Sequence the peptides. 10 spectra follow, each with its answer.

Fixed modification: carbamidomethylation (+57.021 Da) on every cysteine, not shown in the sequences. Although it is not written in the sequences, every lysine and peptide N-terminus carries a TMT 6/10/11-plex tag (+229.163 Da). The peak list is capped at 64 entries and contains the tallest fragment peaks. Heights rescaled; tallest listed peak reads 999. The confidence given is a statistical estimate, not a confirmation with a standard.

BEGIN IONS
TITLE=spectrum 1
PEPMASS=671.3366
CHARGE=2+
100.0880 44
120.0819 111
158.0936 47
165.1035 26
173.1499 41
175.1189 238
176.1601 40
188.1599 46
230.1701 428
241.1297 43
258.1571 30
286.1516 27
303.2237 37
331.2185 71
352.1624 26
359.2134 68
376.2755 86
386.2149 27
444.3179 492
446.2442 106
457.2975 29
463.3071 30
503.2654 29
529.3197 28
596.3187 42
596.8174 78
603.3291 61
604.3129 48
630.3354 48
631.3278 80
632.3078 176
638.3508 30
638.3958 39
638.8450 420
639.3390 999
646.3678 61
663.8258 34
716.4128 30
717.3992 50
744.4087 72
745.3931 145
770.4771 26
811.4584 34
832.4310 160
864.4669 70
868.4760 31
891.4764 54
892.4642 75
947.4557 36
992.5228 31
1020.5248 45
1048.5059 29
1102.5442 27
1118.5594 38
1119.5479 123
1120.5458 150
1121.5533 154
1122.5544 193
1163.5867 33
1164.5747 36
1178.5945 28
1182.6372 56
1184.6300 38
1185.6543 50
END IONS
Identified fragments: 175.1189: y1+ +R, 331.2185: b1+ +T, 446.2442: b2+ +N(+0.98), 503.2654: b3+ +G, 632.3078: b4+ +E, 745.3931: b5+ +I, 892.4642: b6+ +F, 1020.5248: b7+ +Q, 158.0936: y1-NH3+, 258.1571: y2-CH4SO+, 386.2149: y3-CH4SO+, 646.3678: y5-CH4SO+, 832.4310: y7-CH4SO+, 947.4557: y8-CH4SO+, 303.2237: a1+, 604.3129: a4+, 717.3992: a5+, 864.4669: a6+, 992.5228: a7+, 639.3390: parent-CH4SO++, 120.0819: immonium F, 230.1701: tag ion
What it could be:
#1 TN(+0.98)GEIFQM(+15.99)R (very high)

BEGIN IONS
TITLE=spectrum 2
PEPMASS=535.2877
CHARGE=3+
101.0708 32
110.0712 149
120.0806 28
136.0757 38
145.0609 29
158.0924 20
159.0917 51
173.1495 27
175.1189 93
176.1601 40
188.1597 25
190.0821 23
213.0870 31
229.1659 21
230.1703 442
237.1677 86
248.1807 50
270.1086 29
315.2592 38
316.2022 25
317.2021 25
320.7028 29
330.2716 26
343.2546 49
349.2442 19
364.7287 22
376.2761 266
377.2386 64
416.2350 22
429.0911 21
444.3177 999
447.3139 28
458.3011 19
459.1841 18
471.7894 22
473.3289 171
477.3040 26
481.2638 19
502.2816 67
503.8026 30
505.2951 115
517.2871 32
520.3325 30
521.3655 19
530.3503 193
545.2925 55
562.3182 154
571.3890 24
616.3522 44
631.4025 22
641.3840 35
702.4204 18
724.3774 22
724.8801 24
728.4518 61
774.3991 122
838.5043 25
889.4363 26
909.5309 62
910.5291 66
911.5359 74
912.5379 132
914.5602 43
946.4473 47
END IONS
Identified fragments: 376.2761: y1+ +K, 473.3289: y2+ +P, 237.1677: y2++, 530.3503: y3+ +G, 377.2386: b1+ +F, 505.2951: b2+ +Q, 562.3182: b3+ +G, 774.3991: b5+ +PD, 946.4473: b7+ +N(+0.98)G, 641.3840: y4-NH3+, 545.2925: b3-NH3+, 349.2442: a1+, 477.3040: a2+, 270.1086: internal-GPD, 101.0708: immonium Q, 120.0806: immonium F, 230.1703: tag ion
What it could be:
#1 FQGPDN(+0.98)GQGPK (very high)

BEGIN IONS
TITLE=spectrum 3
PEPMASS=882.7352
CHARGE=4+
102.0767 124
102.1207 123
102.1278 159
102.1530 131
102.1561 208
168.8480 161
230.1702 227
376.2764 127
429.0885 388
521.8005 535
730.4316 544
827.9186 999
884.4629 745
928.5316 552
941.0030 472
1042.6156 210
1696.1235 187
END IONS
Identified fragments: 376.2764: y1+ +K, 730.4316: y4+ +PEQ, 928.5316: y6+ +PT, 521.8005: b5++, 827.9186: b11++, 884.4629: b12++ +I, 941.0030: b13++ +L, 230.1702: tag ion
What it could be:
#1 NKPEDPPSDTDILIVYELTPTPEQK at M+1 (high)

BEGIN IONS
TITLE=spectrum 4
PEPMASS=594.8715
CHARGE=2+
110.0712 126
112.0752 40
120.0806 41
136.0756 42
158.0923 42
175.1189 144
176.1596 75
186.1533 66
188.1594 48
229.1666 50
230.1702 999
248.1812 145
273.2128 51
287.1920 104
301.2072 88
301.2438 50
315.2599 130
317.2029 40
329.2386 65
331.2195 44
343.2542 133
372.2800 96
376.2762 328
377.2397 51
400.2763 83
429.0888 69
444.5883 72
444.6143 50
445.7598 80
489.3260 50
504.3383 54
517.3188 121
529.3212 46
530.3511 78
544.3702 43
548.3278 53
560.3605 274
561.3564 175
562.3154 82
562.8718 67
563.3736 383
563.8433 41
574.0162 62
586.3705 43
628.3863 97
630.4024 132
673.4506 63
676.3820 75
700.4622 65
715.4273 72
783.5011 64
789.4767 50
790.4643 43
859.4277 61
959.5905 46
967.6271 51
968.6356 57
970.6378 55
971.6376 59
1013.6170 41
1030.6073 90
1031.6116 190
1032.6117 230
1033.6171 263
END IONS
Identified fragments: 376.2762: y1+ +K, 504.3383: y2+ +Q, 561.3564: y3+ +G, 676.3820: y4+ +N(+0.98), 287.1920: b1+ +G, 400.2763: b2+ +I, 628.3863: b4+ +LN(+0.98), 372.2800: a2+, 230.1702: tag ion
What it could be:
#1 GILN(+0.98)GQK (very high)

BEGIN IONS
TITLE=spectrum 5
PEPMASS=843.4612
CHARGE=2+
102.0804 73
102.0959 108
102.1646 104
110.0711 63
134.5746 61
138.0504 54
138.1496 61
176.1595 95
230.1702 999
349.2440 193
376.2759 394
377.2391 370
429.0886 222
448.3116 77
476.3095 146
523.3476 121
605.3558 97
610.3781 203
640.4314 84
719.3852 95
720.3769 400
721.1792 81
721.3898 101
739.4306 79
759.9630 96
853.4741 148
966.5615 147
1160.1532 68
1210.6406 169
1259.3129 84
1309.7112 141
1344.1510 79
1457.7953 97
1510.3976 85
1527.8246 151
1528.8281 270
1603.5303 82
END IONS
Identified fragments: 376.2759: y1+ +K, 523.3476: y2+ +F, 610.3781: y3+ +S, 739.4306: y4+ +E, 853.4741: y5+ +N, 966.5615: y6+ +L, 1210.6406: y8+ +ED, 1309.7112: y9+ +V, 377.2391: b1+ +F, 476.3095: b2+ +V, 605.3558: b3+ +E, 720.3769: b4+ +D, 349.2440: a1+, 448.3116: a2+, 230.1702: tag ion
What it could be:
#1 FVEDLNESFK (very high)

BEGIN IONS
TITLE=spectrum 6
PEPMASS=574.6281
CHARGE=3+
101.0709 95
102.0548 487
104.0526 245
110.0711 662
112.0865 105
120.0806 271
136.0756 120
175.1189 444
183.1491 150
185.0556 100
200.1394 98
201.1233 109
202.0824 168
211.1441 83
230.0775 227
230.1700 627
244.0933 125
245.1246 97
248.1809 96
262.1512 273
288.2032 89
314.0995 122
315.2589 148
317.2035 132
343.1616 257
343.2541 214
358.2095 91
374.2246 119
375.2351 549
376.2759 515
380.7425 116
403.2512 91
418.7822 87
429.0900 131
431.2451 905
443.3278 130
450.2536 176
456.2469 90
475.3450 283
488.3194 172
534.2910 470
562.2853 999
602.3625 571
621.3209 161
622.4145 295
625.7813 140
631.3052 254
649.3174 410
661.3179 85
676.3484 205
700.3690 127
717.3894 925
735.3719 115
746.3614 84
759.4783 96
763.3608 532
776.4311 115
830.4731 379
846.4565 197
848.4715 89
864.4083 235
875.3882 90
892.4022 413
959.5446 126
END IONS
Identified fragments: 175.1189: y1+ +R, 262.1512: y2+ +S, 375.2351: y3+ +I, 488.3194: y4+ +I, 602.3625: y5+ +N, 717.3894: y6+ +N(+0.98), 830.4731: y7+ +L, 317.2035: b1+ +S, 374.2246: b2+ +G, 431.2451: b3+ +G, 562.2853: b4+ +M, 649.3174: b5+ +S, 763.3608: b6+ +N, 892.4022: b7+ +E, 245.1246: y2-NH3+, 358.2095: y3-NH3+, 700.3690: y6-NH3+, 631.3052: b5-H2O+, 403.2512: a3+, 534.2910: a4+, 621.3209: a5+, 864.4083: a7+, 201.1233: internal-IS, 202.0824: internal-SN, 230.0775: internal-N(+0.98)N, 244.0933: internal-NE, 343.1616: internal-LN(+0.98)N, 456.2469: internal-LN(+0.98)NI, 102.0548: immonium E, 104.0526: immonium M, 112.0865: immonium R-NH3, 230.1700: tag ion
What it could be:
#1 SGGMSNELN(+0.98)NIISR (high)

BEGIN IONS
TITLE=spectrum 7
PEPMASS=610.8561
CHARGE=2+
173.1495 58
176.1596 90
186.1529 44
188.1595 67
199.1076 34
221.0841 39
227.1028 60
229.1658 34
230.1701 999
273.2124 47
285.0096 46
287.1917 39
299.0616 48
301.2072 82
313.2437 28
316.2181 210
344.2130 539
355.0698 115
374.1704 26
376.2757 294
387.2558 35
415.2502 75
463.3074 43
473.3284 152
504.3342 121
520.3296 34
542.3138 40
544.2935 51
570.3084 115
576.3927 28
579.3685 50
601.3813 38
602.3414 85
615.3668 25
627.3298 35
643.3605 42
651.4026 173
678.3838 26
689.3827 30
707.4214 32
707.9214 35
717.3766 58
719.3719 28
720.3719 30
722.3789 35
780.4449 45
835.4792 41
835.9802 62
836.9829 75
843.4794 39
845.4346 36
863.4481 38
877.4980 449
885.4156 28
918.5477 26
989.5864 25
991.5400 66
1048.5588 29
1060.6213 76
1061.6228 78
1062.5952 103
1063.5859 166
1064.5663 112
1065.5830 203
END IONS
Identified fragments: 376.2757: y1+ +K, 504.3342: y2+ +Q, 651.4026: y3+ +F, 287.1917: b1+ +G, 570.3084: b4+ +PQ(+0.98)G, 717.3766: b5+ +F, 845.4346: b6+ +Q, 542.3138: a4+, 689.3827: a5+, 602.3414: parent-NH3++, 230.1701: tag ion
What it could be:
#1 GPQ(+0.98)GFQK (high)

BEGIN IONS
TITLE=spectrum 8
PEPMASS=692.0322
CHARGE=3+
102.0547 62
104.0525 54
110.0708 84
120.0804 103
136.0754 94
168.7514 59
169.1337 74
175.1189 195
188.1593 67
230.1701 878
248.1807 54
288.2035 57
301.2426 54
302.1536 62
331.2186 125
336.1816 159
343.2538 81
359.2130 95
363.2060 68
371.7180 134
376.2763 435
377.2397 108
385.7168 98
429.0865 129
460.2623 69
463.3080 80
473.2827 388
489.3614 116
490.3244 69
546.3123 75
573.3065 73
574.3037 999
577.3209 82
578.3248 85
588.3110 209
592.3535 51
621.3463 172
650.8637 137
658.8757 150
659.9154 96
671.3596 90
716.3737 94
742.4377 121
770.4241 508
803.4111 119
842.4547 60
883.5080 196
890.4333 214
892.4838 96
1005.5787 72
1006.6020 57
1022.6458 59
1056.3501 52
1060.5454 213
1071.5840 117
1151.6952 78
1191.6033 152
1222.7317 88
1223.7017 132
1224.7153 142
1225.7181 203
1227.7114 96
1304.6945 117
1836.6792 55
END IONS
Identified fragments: 175.1189: y1+ +R, 288.2035: y2+ +L, 473.2827: y4+ +GQ, 588.3110: y5+ +N(+0.98), 716.3737: y6+ +Q, 803.4111: y7+ +S, 890.4333: y8+ +S, 1060.5454: y10+ +GL, 331.2186: b1+ +T, 460.2623: b2+ +E, 574.3037: b3+ +N, 671.3596: b4+ +P, 770.4241: b5+ +V, 883.5080: b6+ +I, 1071.5840: b8+ +MG, 546.3123: a3+, 302.1536: internal-IMG, 102.0547: immonium E, 104.0525: immonium M, 230.1701: tag ion
What it could be:
#1 TENPVIMGLSSQN(+0.98)GQLR (very high)

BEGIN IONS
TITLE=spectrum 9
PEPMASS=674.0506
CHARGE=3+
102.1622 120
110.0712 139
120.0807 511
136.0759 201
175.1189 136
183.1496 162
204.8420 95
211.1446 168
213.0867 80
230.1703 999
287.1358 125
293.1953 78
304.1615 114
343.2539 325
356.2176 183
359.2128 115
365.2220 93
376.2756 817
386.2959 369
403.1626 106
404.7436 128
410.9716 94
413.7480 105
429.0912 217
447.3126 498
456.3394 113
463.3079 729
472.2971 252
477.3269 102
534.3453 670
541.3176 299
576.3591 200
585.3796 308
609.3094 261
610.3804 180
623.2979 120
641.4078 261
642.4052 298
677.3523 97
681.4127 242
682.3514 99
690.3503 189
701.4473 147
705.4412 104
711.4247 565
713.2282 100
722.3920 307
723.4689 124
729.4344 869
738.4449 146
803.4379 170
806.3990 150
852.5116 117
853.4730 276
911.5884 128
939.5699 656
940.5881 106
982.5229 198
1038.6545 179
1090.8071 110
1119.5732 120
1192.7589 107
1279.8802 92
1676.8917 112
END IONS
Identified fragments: 376.2756: y1+ +K, 463.3079: y2+ +S, 534.3453: y3+ +A, 681.4127: y4+ +F, 359.2128: b1+ +E, 472.2971: b2+ +L, 585.3796: b3+ +L, 642.4052: b4+ +G, 729.4344: b5+ +S, 939.5699: b7+ +PL, 711.4247: b5-H2O+, 183.1496: internal-PL-CO, 211.1446: internal-PL, 120.0807: immonium F, 230.1703: tag ion
What it could be:
#1 ELLGSPLVEN(+0.98)GFASK (high)

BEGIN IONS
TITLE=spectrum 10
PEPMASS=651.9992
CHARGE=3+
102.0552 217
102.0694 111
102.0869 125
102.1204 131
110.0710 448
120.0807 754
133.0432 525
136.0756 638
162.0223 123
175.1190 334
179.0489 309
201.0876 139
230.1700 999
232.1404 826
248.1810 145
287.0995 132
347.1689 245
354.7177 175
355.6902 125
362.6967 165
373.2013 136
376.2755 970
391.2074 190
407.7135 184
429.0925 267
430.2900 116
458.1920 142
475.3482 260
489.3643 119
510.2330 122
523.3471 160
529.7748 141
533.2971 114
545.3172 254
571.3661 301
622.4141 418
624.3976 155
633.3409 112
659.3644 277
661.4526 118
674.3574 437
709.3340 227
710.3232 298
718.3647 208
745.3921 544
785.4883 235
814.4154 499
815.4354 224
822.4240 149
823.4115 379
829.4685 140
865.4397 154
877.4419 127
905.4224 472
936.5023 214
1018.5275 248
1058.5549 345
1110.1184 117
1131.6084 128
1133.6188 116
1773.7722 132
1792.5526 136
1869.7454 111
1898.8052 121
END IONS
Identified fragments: 175.1190: y1+ +R, 232.1404: y2+ +G, 347.1689: y3+ +N(+0.98), 510.2330: y4+ +Y, 710.3232: y6+ +AE, 430.2900: b2+ +TV, 545.3172: b3+ +D, 674.3574: b4+ +E, 745.3921: b5+ +A, 905.4224: b6+ +C, 1018.5275: b7+ +L, 1131.6084: b8+ +L, 102.0552: immonium E, 133.0432: immonium C(cam), 136.0756: immonium Y, 230.1700: tag ion
What it could be:
#1 TVDEACLLLAEYN(+0.98)GR (very high)

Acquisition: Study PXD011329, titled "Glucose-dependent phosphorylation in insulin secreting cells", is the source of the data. Species sampled: Rattus norvegicus. Proteolytic enzyme: trypsin. The instrument in this experiment was LTQ Orbitrap Elite.